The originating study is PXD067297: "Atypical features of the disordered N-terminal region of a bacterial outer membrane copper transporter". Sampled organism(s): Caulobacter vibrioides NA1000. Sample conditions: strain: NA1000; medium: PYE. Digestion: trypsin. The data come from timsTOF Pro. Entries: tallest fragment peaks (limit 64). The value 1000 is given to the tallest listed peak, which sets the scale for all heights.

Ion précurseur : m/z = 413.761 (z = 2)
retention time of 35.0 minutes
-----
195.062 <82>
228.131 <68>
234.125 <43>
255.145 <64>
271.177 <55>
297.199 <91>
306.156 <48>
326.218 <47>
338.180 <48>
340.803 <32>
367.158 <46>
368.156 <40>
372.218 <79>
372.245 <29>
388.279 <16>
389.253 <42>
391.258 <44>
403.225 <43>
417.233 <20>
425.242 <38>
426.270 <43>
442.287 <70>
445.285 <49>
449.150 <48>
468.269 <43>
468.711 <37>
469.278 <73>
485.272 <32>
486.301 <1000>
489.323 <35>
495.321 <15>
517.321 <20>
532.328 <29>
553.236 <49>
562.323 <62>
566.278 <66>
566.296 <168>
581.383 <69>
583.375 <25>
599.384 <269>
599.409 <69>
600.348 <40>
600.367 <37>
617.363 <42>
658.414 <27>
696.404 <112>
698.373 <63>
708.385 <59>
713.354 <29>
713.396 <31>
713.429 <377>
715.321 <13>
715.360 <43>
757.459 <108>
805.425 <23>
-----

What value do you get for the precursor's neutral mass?
Taking the proton mass 1.00728 off the m/z and then multiplying by 2 gives 825.507 Da.

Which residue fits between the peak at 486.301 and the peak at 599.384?
The distance between the peaks is 113.083, which fits the residue mass of leucine or isoleucine (L/I), 113.084.

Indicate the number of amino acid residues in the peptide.
7 amino acid residues.

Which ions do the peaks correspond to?
228.131 is b(2), 271.177 is y(2)-NH3, 372.218 is y(3)-NH3, 389.253 is y(3), 469.278 is y(4)-NH3, 486.301 is y(4), 581.383 is y(5)-H2O, 599.384 is y(5), 696.404 is y(6)-NH3, 713.429 is y(6)

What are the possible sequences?
LNIPTLR
Certainty: high, 95%

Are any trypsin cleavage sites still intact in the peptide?
None.